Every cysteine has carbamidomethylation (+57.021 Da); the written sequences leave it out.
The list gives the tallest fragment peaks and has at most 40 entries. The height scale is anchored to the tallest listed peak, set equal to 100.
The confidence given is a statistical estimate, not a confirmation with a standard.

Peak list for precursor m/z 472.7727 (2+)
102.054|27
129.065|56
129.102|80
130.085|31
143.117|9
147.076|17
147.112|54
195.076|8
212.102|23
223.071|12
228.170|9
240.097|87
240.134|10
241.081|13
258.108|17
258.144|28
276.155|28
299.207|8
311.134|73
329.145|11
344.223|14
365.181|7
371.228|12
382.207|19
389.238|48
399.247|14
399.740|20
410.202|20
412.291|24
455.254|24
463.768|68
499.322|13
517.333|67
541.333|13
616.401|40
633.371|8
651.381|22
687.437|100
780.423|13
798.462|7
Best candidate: EQAVKIEK
Match confidence: high
Competing matches: -
Formula: C41H73N11O14; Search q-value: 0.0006; Stretches of unproven order: E1-Q2
Peak identities: y1 = 147.112, y2 = 276.155, y3 = 389.238, y4 = 517.333, y5 = 616.401, y6 = 687.437, y6++ = 344.223, b2 = 258.108, b3 = 329.145, y1-H2O = 129.102, y1-NH3 = 130.085, y2-H2O = 258.144, y3-H2O = 371.228, y4-H2O = 499.322, y7-NH3 = 798.462, y7-H2O++ = 399.247, y7-NH3++ = 399.740, b2-H2O = 240.097, b2-NH3 = 241.081, b3-H2O = 311.134, b4-H2O = 410.202, b6-H2O = 651.381, b7-H2O = 780.423, a1 = 102.054, prec-H2O++ = 463.768, internal VK = 228.170, internal AVK = 299.207, internal AVKI = 412.291

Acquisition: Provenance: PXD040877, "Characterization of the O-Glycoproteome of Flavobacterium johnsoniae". Organism: Flavobacterium johnsoniae UW101. Digestion of the proteins employed trypsin. Recorded on Orbitrap Fusion Lumos.